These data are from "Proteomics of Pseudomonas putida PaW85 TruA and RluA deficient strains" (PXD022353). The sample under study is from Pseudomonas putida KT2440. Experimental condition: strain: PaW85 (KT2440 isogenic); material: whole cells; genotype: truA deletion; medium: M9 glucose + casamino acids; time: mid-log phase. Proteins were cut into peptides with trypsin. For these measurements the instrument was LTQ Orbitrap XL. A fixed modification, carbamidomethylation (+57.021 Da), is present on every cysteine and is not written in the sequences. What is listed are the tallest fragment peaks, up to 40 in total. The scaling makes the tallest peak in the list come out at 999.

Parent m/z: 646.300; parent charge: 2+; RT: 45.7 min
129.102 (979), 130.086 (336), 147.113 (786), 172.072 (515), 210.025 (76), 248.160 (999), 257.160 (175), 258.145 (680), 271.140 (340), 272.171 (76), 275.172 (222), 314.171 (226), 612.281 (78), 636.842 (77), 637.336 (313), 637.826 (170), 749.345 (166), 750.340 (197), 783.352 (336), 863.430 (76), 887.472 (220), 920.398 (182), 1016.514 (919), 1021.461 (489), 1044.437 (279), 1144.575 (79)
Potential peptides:
1) NGVTHGDFTDTK 99%
Chemical formula: C54H82N16O21
Calculated monoisotopic mass: 1290.5840 Da
Intensity explained: 64%
Bond coverage: 5 of 11
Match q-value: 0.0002
Protein: Uncharacterized protein (PP_2292, Q88KJ8)
Neutral mass: 1290.585 Da
Assignments:
  147.113 y1
  248.160 y2
  783.352 y7
  1021.461 y9
  172.072 b2
  271.140 b3
  1044.437 b10
  129.102 y1-H2O
  130.086 y1-NH3
  258.145 int(GVT)